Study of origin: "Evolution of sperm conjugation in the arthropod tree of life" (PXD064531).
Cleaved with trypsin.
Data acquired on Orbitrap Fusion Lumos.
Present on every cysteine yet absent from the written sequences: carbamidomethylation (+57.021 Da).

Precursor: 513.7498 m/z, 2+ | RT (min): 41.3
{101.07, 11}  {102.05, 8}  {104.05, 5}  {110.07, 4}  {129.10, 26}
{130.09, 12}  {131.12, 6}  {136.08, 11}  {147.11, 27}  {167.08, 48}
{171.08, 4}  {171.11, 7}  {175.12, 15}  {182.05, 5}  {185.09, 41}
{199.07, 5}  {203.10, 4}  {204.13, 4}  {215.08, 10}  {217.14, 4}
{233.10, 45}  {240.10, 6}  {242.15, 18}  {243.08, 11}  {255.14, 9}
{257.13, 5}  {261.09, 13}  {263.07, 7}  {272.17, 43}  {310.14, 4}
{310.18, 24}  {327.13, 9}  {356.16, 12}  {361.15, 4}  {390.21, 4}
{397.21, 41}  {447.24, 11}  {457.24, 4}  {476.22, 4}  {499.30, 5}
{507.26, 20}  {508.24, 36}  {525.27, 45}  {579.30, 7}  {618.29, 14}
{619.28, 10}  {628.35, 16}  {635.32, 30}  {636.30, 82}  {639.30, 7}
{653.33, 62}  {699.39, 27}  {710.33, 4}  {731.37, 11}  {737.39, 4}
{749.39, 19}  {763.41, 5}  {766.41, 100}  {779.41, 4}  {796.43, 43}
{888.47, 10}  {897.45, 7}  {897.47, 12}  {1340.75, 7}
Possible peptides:
* EMLQQSYK (confidence 0.99)
Mods: none
Elemental formula: C44H71N11O15S
Calculated monoisotopic mass: 1025.4852 Da
Share of listed intensity explained: 59%
Neutral mass: 1025.485 Da
Residues whose order the peaks leave open: none
Matched peaks:
- a1, 102.05
- imm M, 104.05
- y1-H2O, 129.10
- y1-NH3, 130.09
- imm Y, 136.08
- y1, 147.11
- a2, 233.10
- int LQ, 242.15
- b2-H2O, 243.08
- int QQ, 257.13
- b2, 261.09
- y2, 310.18
- b3-H2O, 356.16
- y3, 397.21
- int LQQS, 457.24
- y4-H2O, 507.26
- y4-NH3, 508.24
- y4, 525.27
- y5-H2O, 635.32
- y5-NH3, 636.30
- y5, 653.33
- y6-NH3, 749.39
- y6, 766.41
- y7, 897.45